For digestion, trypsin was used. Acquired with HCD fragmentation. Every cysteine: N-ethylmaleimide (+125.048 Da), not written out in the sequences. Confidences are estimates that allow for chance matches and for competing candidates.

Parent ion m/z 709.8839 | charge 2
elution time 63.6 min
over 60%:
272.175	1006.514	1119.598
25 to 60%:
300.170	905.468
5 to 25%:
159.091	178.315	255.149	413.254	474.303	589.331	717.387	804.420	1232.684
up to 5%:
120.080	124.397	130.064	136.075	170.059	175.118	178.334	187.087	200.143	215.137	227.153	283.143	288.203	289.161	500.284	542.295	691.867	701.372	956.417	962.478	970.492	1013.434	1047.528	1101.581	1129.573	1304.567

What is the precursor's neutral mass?
It is 1417.753 Da, since (m/z − 1.00728) × 2 gives that value.

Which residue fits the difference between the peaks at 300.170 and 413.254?
gap=113.084; residue=leucine or isoleucine (L/I); residue mass=113.084

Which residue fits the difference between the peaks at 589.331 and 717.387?
It works out to 128.056, which fits glutamine (Q) (residue mass 128.059).

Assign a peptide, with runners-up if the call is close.
WIITTSQDSVIR
Est. probability: 0.99

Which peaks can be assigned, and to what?
1119.598  y10
272.175  a2
1006.514  y9
300.170  b2
905.468  y8
804.420  y7
1232.684  y11
717.387  y6
159.091  W immonium
413.254  b3
474.303  y4
589.331  y5
175.118  y1
1101.581  y10-H2O
288.203  y2
701.372  precursor-NH3(2+)
215.137  int(IT)